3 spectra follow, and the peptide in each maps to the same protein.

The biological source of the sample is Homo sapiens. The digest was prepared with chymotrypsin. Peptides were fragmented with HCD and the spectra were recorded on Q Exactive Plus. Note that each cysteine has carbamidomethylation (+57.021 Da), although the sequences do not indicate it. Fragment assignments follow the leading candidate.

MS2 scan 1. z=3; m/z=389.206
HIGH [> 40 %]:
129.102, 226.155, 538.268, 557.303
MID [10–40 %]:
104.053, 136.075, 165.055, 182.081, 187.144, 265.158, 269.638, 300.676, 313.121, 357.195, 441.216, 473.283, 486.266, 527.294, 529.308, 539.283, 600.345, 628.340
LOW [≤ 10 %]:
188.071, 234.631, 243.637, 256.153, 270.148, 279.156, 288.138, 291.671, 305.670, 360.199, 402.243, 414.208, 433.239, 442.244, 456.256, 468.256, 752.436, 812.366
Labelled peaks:
- y1, 182.081
- y2, 313.121
- y3, 441.216
- y4, 538.268
- y4^2+, 269.638
- b4, 486.266
- b4^2+, 243.637
- b5, 557.303
- b5^2+, 279.156
- b6, 628.340
- b4-18, 468.256
- b4-18^2+, 234.631
- b5-18^2+, 270.148
- b6-18^2+, 305.670
- a2, 187.144
- a5, 529.308
- a6, 600.345
- int PK, 226.155
- int PKM, 357.195
- int RDAA, 414.208
- int LRDA, 456.256
- M immonium, 104.053
- Y immonium, 136.075
Likeliest peptide: TLRDAAPKMY [99%]

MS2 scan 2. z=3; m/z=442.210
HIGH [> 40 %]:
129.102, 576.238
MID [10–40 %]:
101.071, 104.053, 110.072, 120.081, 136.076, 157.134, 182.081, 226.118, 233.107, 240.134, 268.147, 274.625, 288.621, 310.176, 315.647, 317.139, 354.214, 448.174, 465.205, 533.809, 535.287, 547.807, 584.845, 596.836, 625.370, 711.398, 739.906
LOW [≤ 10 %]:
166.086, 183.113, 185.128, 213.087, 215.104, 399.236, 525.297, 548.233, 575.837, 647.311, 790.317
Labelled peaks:
- y1, 182.081
- y2, 310.176
- y4, 535.287
- y4^2+, 268.147
- b2, 317.139
- b3, 448.174
- b4, 576.238
- b4^2+, 288.621
- int PQK, 354.214
- Q immonium, 101.071
- M immonium, 104.053
- Y immonium, 136.076
Likeliest peptide: CRMQVDPQKY [99%]

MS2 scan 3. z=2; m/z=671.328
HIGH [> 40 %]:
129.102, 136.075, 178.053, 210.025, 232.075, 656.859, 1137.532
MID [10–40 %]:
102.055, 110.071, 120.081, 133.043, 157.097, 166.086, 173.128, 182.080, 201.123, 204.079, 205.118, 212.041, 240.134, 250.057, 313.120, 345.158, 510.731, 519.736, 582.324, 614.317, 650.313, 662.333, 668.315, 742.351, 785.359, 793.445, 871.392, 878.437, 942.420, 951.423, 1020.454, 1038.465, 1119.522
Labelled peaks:
- y2, 205.118
- b2, 232.075
- b3, 345.158
- b6, 668.315
- b10, 1038.465
- b10^2+, 519.736
- b11, 1137.532
- b10-18, 1020.454
- b10-18^2+, 510.731
- b11-18, 1119.522
- a1, 133.043
- a2, 204.079
- H immonium, 110.071
Likeliest peptide: CAIVSHPADSVVS [99%]

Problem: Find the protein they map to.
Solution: Solute carrier family 25 member 3 (SLC25A3, Q00325).

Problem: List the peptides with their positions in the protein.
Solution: CRMQVDPQKY (91-100), TLRDAAPKMY (199-208), CAIVSHPADSVVS (277-289).

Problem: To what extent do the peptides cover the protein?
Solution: The coverage comes to 33 of 362 residues, or 9%.